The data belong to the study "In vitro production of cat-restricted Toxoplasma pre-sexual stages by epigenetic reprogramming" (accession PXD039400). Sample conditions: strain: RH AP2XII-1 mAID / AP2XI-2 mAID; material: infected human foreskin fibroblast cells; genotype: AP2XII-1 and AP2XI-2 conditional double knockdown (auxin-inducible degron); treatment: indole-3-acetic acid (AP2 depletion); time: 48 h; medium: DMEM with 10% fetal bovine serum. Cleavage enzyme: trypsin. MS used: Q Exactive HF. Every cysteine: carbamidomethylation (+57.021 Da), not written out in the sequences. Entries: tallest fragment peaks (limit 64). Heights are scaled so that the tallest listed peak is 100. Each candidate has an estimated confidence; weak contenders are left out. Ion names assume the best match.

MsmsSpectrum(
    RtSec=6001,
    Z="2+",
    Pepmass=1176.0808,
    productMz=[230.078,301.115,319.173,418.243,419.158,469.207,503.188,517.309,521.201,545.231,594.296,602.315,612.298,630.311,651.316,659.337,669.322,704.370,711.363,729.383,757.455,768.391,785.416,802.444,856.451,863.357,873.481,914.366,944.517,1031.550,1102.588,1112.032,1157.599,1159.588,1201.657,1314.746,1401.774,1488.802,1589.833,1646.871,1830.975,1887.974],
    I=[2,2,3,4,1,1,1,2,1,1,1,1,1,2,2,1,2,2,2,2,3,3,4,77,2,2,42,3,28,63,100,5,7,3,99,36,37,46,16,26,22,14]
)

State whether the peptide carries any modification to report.
Nope.

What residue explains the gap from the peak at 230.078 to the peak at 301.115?
The observed gap, 71.037, agrees with the residue mass of alanine (A), 71.037.

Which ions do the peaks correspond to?
m/z 319.173: y_3
m/z 418.243: y_4
m/z 517.309: y_5
m/z 802.444: y_8
m/z 873.481: y_9
m/z 944.517: y_10
m/z 1031.550: y_11
m/z 1102.588: y_12
m/z 1201.657: y_13
m/z 1314.746: y_14
m/z 1401.774: y_15
m/z 1488.802: y_16
m/z 1646.871: y_18
m/z 1830.975: y_20
m/z 1887.974: y_21
m/z 230.078: b_3
m/z 301.115: b_4
m/z 521.201: b_6
m/z 863.357: b_10
m/z 785.416: y_8-NH3
m/z 856.451: y_9-NH3
m/z 503.188: b_6-H2O

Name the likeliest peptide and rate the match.
DGGAYGPSGTSSIVASAAPSTVVSGR
Reliability: 99%
Next best: nothing close

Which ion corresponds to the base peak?
m/z 1102.588, ion y_12, the last 12 residues (ASAAPSTVVSGR), charge 1+.

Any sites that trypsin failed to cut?
No.